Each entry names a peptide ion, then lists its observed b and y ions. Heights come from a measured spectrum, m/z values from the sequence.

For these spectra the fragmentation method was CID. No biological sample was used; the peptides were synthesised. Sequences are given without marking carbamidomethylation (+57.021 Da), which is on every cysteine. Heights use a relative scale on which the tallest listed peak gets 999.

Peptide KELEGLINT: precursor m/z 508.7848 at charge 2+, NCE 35
234.108 : 173 y2
250.639 : 1 b4(2+)
258.145 : 29 b2
279.150 : 1 b5(2+)
335.692 : 4 b6(2+)
347.193 : 123 y3
371.229 : 91 b3
392.234 : 47 b7(2+)
449.256 : 160 b8(2+)
460.277 : 15 y4
500.271 : 999 b4
517.298 : 63 y5
557.293 : 29 b5
646.341 : 60 y6
670.377 : 410 b6
759.425 : 17 y7
783.461 : 815 b7
888.467 : 2 y8
897.504 : 202 b8

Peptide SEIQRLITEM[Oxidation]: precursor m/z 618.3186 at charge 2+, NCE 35
217.082 : 24 b2
295.096 : 61 y2
330.166 : 24 b3
364.208 : 2 b6(2+)
396.144 : 550 y3
420.751 : 2 b7(2+)
458.225 : 16 b4
471.274 : 3 b8(2+)
509.228 : 79 y4
510.281 : 143 y8(2+)
535.796 : 35 b9(2+)
614.326 : 1 b5
622.312 : 1 y5
727.410 : 112 b6
778.413 : 69 y6
840.494 : 999 b7
906.471 : 65 y7
941.541 : 175 b8
1019.555 : 29 y8
1070.584 : 150 b9

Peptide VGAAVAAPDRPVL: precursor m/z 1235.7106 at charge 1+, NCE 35
398.240 : 34 b5
469.277 : 46 b6
484.324 : 999 y4
540.314 : 74 b7
599.351 : 14 y5
637.367 : 19 b8
696.404 : 153 y6
752.394 : 24 b9
767.441 : 154 y7
838.478 : 104 y8
908.495 : 761 b10
937.547 : 88 y9
1005.548 : 25 b11
1008.584 : 56 y10
1079.621 : 154 y11
1104.616 : 457 b12
1136.642 : 22 y12

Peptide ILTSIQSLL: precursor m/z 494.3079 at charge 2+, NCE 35
227.175 : 88 b2
245.186 : 93 y2
328.223 : 91 b3
332.218 : 633 y3
415.255 : 338 b4
460.277 : 999 y4
528.339 : 692 b5
573.361 : 76 y5
656.398 : 944 b6
660.393 : 100 y6
743.430 : 204 b7
761.440 : 118 y7
856.514 : 919 b8
874.524 : 5 y8

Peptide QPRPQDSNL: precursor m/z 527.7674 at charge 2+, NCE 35
226.119 : 42 b2
240.140 : 2 b4(2+)
246.145 : 631 y2
304.169 : 6 b5(2+)
333.177 : 391 y3
361.683 : 32 b6(2+)
382.220 : 316 b3
415.212 : 13 y7(2+)
448.204 : 453 y4
462.220 : 999 b8(2+)
463.738 : 103 y8(2+)
479.272 : 239 b4
576.262 : 7 y5
607.331 : 179 b5
673.315 : 443 y6
722.358 : 233 b6
809.390 : 265 b7
829.416 : 32 y7
923.433 : 60 b8
926.469 : 9 y8

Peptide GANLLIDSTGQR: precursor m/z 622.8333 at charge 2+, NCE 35
175.119 : 3 y1
243.109 : 48 b3
303.178 : 47 y2
332.156 : 1 y6(2+)
356.193 : 139 b4
360.199 : 219 y3
445.241 : 2 y8(2+)
461.247 : 133 y4
469.277 : 451 b5
501.783 : 6 y9(2+)
548.279 : 241 y5
558.804 : 71 y10(2+)
582.361 : 412 b6
594.323 : 8 y11(2+)
663.306 : 746 y6
697.388 : 177 b7
776.390 : 999 y7
784.420 : 89 b8
885.468 : 113 b9
889.474 : 401 y8
942.489 : 35 b10
1002.558 : 42 y9
1070.548 : 64 b11
1116.601 : 3 y10